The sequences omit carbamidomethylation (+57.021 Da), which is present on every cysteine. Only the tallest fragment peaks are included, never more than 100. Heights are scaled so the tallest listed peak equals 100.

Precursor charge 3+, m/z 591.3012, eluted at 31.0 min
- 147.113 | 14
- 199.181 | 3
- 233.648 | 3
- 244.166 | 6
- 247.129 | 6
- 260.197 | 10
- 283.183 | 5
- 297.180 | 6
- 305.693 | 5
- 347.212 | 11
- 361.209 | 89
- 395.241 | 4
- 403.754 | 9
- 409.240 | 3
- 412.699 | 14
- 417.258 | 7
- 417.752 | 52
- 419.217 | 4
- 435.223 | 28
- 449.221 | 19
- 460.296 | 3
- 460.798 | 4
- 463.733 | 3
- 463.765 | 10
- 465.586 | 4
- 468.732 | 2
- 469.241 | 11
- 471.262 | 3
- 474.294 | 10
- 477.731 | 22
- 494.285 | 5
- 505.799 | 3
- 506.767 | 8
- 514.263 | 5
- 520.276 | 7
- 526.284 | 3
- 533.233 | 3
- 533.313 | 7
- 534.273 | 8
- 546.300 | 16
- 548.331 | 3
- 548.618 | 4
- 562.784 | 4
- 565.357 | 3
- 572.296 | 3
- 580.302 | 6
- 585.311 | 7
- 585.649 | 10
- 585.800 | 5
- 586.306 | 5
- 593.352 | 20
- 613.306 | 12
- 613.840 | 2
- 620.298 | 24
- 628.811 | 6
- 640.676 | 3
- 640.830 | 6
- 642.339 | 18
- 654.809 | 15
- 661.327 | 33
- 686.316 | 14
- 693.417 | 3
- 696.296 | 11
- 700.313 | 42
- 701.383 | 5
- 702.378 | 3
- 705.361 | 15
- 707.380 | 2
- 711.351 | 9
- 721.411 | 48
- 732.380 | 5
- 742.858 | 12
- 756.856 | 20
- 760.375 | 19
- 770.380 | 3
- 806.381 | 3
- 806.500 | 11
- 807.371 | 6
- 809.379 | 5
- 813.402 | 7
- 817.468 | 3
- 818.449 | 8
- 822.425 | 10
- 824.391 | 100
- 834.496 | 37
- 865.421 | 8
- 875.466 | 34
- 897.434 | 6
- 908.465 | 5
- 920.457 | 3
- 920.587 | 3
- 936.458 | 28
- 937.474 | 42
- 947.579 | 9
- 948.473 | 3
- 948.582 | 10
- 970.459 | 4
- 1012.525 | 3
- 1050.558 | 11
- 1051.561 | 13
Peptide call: GAAQREFHGLGDCIIK - confident, 99%
Mods: only the fixed ones
Calculated mass: 1770.8835 Da
Explained intensity: 26%
Protein: ADP/ATP translocase 1 (SLC25A4, P12235)
Species: Homo sapiens
Order not shown by the fragments: A3-E6
Identified fragments:
147.113,y_1 +K
260.197,y_2 +I
533.313,y_4 +CI
705.361,y_6 +GD
818.449,y_7 +L
875.466,y_8 +G
1012.525,y_9 +H
506.767,y_9^2
580.302,y_10^2 +F
822.425,y_14^2
548.618,y_14^3
572.296,y_15^3 +A
613.306,b_6
760.375,b_7 +F
897.434,b_8 +H
449.221,b_8^2
477.731,b_9^2 +G
534.273,b_10^2 +L
562.784,b_11^2 +G
620.298,b_12^2 +D
700.313,b_13^2 +C
756.856,b_14^2 +I
813.402,b_15^2 +I
585.311,a_6
732.380,a_7

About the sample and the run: Organisms in this study: Homo sapiens and Mus musculus. Experimental condition: genotype: JMJD5 catalytically dead mutant. Proteolysis was carried out with trypsin. The fragmentation method was HCD, and the measurements were made on Orbitrap Fusion Lumos.